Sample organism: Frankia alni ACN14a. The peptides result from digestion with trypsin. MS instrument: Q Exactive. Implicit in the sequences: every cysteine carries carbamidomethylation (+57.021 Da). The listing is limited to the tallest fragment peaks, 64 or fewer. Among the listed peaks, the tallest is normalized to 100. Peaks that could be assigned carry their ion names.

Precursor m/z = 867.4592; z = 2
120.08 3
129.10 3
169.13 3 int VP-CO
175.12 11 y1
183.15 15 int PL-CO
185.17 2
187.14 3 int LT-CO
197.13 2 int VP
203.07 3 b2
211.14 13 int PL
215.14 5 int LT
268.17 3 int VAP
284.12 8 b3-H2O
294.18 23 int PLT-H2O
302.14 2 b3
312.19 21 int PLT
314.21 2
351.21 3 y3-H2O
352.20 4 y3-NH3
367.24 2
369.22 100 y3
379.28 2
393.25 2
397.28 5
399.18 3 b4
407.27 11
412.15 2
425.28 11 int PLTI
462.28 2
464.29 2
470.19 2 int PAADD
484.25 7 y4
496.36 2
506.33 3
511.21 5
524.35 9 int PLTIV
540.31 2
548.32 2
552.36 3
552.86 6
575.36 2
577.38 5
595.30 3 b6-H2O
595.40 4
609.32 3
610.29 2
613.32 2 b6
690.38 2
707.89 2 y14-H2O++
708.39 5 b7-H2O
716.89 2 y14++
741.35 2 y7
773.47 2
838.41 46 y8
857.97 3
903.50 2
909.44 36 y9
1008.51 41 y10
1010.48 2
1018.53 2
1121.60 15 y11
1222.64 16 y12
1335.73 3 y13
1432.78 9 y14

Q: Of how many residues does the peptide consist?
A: Length: 17 residues.

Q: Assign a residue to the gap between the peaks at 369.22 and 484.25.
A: gap=115.03; residue=aspartate (D); residue mass=115.03

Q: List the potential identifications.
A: DSVPLTIVAPAADDPPR
Reliability: 99%

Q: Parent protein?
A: Dienelactone hydrolase domain-containing protein (FRAAL2875, Q0RLT5), residues 31 to 47.

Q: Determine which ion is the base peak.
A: Ion: y3. m/z: 369.22. Corresponds to the last 3 residues (PPR), charge 1+.

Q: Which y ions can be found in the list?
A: y1, y3, y4, y7, y8, y9, y10, y11, y12, y13 and y14.